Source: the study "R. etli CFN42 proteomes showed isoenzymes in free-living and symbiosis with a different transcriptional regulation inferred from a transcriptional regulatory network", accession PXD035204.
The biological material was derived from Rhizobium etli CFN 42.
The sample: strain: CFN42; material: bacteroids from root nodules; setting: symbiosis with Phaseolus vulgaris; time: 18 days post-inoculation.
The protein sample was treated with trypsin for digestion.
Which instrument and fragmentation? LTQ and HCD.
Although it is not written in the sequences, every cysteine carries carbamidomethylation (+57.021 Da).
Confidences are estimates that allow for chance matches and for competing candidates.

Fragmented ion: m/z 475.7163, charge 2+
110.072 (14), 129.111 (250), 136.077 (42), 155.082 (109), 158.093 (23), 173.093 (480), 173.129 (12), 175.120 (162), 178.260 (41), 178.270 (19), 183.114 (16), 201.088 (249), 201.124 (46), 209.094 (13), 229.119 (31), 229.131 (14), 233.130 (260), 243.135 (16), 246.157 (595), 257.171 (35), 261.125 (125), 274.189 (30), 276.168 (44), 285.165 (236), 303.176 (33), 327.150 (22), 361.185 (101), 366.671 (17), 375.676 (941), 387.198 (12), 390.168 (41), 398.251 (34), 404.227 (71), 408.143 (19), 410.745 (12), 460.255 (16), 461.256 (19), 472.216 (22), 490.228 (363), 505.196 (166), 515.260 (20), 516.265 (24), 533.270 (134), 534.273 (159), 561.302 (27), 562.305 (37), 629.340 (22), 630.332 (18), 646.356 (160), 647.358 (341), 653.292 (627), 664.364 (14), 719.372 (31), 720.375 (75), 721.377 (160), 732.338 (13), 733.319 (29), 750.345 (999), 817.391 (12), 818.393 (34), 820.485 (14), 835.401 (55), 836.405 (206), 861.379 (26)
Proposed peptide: AEPYEDAR 99%
PTMs: none
Molecular formula: C40H59N11O16
Calculated mass: 949.4141 Da
Precursor mass error: +4.1 ppm
Explained intensity: 67%
Backbone bonds with an ion: 6 of 7
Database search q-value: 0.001
Protein match: Hypothetical conserved protein (RHE_CH00127, Q2KDY4)
Location: 115-122
Organism: Rhizobium etli
Measured neutral mass: 949.418 Da
Fragment matches:
750.345  y6
375.676  y6²⁺
653.292  y5
246.157  y2
173.093  a2
490.228  y4
233.130  internal PY-CO
201.088  b2
505.196  internal PYED
175.120  y1
261.125  internal PY
361.185  y3
136.077  Imm-Y
390.168  internal EPY
733.319  y6-NH3
861.379  y7-H2O
158.093  y1-NH3
327.150  y5²⁺
472.216  y4-H2O
408.143  internal YED
366.671  y6-H2O²⁺
229.131  y2-NH3
732.338  y6-H2O